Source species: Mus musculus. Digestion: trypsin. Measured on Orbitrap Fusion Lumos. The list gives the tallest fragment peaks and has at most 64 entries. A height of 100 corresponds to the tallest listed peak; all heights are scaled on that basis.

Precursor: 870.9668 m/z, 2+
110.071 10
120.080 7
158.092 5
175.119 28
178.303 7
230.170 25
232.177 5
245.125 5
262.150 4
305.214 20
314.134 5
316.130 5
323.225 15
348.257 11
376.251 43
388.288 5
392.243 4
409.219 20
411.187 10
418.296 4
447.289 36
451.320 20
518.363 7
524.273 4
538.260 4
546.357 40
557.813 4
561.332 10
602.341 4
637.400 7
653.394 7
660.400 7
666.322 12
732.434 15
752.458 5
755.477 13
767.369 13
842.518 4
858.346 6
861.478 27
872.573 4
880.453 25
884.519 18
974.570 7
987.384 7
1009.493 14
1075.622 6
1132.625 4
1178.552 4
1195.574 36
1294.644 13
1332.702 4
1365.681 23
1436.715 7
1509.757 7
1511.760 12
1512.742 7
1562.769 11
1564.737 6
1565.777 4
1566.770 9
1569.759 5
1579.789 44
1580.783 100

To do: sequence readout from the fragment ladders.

Precursor at m/z 870.9668 and 2+, hence neutral mass 1739.919 Da.

y series, read from the C-terminus, starting from water plus a proton (19.018):
y1 175.119: +156.101 = R
y2 262.150: +87.031 = S
y3 409.219: +147.069 = F
y4 538.260: +129.041 = E
y 666.322: +128.062 = perhaps Q, or A + G (order unknown)
y 767.369: +101.047 = T
y 880.453: +113.084 = L/I
y 1009.493: +129.040 = E
y 1195.574: +186.081 = W
y 1294.644: +99.070 = V
y 1365.681: +71.037 = A
End of the y ladder to MH+: 375.25 = A with the terminal +304.21

Beginning at a proton (1.007), read the b ions from the N-terminus:
b1 376.251: +375.244 = A with the terminal +304.21
b2 447.289: +71.038 = A
b3 546.357: +99.068 = V
b4 732.434: +186.077 = W
b5 861.478: +129.044 = E
b6 974.570: +113.092 = L/I
b7 1075.622: +101.052 = T
b8 1132.625: +57.003 = G
b10 1332.702: +200.077 = perhaps A + E, or C + P (order unknown)
From the last b ion up to MH+ less water: 390.21 = a gap (residues unknown)

From b 1132.625, y 538.260 and the neutral mass: 71.05 = A

The peptide matched here is (tmtpro)-AAVWEITGAEFSR; its mass is calculated as 1739.917 Da. These steps cannot tell L from I.

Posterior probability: 99%
Annotation: y1+ +R (175.119), y2+ +S (262.150), y3+ +F (409.219), y4+ +E (538.260), y6+ +GA (666.322), y7+ +T (767.369), y8+ +I (880.453), y9+ +E (1009.493), y10+ +W (1195.574), y11+ +V (1294.644), y12+ +A (1365.681), b1+ +(tmtpro)-A (376.251), b2+ +A (447.289), b3+ +V (546.357), b4+ +W (732.434), b5+ +E (861.478), b6+ +I (974.570), b7+ +T (1075.622), b8+ +G (1132.625), b10+ +AE (1332.702), y1-NH3+ (158.092), y2-NH3+ (245.125), y10-NH3+ (1178.552), a1+ (348.257), a3+ (518.363), internal WE (316.130), F immonium (120.080), whole tag (305.214)